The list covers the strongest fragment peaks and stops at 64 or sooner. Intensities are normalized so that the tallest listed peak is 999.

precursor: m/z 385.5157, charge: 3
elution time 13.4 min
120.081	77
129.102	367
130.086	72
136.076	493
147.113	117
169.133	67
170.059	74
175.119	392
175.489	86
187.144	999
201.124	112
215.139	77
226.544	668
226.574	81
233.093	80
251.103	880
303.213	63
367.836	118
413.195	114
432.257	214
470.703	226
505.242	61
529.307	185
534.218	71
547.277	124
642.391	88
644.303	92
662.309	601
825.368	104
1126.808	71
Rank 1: TIDYDDERK, 99%
Mods: none | Bonds covered: 7 of 8 | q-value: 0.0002 | Measured neutral mass: 1153.525 Da
Matched peaks: 147.113 y1; 303.213 y2; 432.257 y3; 547.277 y4; 662.309 y5; 825.368 y6; 413.195 y6²⁺; 470.703 y7²⁺; 215.139 b2; 129.102 y1-H2O; 130.086 y1-NH3; 644.303 y5-H2O; 187.144 a2; 136.076 imm(Y)

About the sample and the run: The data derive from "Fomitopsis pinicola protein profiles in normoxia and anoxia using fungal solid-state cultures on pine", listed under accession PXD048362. This sample is of Fomitopsis pinicola origin. The peptides come from proteins digested with trypsin. Instrument | Orbitrap Exploris 480.